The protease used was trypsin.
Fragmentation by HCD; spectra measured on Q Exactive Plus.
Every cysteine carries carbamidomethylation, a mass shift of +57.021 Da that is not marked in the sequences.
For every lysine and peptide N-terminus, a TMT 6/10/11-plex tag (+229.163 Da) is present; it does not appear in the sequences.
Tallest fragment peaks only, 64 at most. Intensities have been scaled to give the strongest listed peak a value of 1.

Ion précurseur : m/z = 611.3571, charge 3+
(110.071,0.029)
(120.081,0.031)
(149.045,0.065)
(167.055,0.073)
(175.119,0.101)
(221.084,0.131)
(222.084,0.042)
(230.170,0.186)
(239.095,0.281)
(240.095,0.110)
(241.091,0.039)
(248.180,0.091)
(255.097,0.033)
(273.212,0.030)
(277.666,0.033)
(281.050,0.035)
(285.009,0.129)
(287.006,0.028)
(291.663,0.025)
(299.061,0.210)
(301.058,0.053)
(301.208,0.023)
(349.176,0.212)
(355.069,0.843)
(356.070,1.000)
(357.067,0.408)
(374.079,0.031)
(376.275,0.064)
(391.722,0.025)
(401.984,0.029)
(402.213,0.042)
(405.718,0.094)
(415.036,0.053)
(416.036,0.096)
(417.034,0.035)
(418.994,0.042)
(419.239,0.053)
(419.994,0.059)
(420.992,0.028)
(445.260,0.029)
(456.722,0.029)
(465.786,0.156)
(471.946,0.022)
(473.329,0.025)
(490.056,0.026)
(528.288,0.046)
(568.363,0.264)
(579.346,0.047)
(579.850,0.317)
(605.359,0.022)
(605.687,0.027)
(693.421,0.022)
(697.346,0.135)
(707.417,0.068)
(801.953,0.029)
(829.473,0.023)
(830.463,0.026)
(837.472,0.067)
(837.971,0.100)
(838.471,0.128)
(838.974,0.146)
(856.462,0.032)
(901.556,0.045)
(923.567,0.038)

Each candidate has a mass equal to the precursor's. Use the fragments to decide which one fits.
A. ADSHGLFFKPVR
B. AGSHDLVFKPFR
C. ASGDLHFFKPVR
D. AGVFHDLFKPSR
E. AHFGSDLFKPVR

It is B, AGSHDLVFKPFR.

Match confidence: very high
Interpreted peaks: y_7++ = 568.363 | b_5++ = 349.176 | whole tag = 230.170 | b_5 = 697.346 | y_1 = 175.119 | b_6++ = 405.718 | b_9++ = 707.417 | y_3 = 419.239 | y_3-NH3 = 402.213 | y_5 = 923.567 | F immonium = 120.081 | a_1 = 273.212 | b_3 = 445.260 | H immonium = 110.071 | precursor-NH3+++ = 605.687 | b_4++ = 291.663 | b_11++ = 829.473 | b_1 = 301.208 | precursor-H2O+++ = 605.359